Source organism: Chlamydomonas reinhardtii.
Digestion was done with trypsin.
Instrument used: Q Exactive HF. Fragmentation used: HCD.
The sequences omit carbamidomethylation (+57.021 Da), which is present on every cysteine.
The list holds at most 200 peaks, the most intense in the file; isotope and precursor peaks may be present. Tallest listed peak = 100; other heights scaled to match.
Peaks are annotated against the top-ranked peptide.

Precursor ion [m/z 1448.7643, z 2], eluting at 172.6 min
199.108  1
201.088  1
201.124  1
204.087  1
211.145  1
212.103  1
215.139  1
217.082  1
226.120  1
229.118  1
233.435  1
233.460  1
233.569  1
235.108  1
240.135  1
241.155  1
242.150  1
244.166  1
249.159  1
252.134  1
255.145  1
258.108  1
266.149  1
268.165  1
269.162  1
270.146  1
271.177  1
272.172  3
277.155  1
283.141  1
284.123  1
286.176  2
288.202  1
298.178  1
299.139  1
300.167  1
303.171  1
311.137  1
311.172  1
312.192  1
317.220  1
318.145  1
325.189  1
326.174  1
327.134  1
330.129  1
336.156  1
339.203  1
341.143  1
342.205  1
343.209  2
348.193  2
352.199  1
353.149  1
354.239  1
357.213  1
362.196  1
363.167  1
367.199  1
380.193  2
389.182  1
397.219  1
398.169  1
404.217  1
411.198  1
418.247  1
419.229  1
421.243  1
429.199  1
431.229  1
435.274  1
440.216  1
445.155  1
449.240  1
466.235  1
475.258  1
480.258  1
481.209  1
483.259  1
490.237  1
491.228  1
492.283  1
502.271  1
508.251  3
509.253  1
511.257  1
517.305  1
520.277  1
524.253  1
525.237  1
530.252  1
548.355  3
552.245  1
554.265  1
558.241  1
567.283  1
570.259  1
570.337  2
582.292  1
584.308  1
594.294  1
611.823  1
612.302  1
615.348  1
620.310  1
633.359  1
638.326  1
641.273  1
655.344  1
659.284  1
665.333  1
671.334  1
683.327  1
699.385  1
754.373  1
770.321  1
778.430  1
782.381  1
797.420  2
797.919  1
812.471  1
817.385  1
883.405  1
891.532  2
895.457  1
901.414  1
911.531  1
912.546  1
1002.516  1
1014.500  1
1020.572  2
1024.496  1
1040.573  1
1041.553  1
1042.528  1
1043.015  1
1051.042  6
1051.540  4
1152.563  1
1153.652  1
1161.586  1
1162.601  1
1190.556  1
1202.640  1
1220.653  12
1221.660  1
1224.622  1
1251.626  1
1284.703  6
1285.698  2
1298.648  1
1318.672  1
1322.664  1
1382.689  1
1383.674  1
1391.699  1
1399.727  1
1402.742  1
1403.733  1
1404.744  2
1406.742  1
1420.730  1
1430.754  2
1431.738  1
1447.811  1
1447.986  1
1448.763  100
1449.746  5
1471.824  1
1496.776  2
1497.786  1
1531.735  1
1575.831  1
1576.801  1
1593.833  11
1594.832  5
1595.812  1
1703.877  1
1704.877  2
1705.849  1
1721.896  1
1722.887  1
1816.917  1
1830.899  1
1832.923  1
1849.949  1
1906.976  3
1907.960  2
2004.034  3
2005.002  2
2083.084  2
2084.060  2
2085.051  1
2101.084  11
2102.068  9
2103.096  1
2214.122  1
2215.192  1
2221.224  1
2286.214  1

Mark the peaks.
  272.172 y2
  343.209 y3
  570.337 y5
  699.385 y6
  812.471 y7
  911.531 y8
  1040.573 y9
  1153.652 y10
  1284.703 y11
  1399.727 y12
  1496.776 y13
  1593.833 y14
  797.420 y14^2+
  1721.896 y15
  1849.949 y16
  1906.976 y17
  2004.034 y18
  1002.516 y18^2+
  2101.084 y19
  1051.042 y19^2+
  1224.622 y22^2+
  286.176 b3
  449.240 b4
  612.302 b5
  255.145 y2-NH3
  1575.831 y14-H2O
  1576.801 y14-NH3
  1703.877 y15-H2O
  1704.877 y15-NH3
  1832.923 y16-NH3
  2083.084 y19-H2O
  2084.060 y19-NH3
  1042.528 y19-NH3^2+
  268.165 b3-H2O
  431.229 b4-H2O
  594.294 b5-H2O
  665.333 b6-H2O
  421.243 a4
  584.308 a5
  201.124 internal-EV-CO
  211.145 internal-LP
  226.120 internal-QP
  229.118 internal-EV
  235.108 internal-YA
  249.159 internal-LY-CO
  252.134 internal-PPG
  258.108 internal-EQ
  277.155 internal-LY
  283.141 internal-PGQ
  299.139 internal-YY-CO
  327.134 internal-YY
  342.205 internal-LEV
  348.193 internal-ALY
  380.193 internal-PPGQ
  398.169 internal-YYA
  411.198 internal-PGQQ
  440.216 internal-LYY
  508.251 internal-PPGQQ
  511.257 internal-ALYY
  554.265 internal-PPDML
  509.253 internal-PPGQQ 13C
  797.919 y14^2+ 13C
  1051.540 y19^2+ 13C
  1285.698 y11 13C
  1497.786 y13 13C
  1594.832 y14 13C
  1722.887 y15 13C
  2085.051 y19-NH3 13C

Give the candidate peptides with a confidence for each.
TALYYALPPGQQPPDMLEVLEQVAPR
Posterior probability: 99%

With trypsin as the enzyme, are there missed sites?
Missed cleavages: none.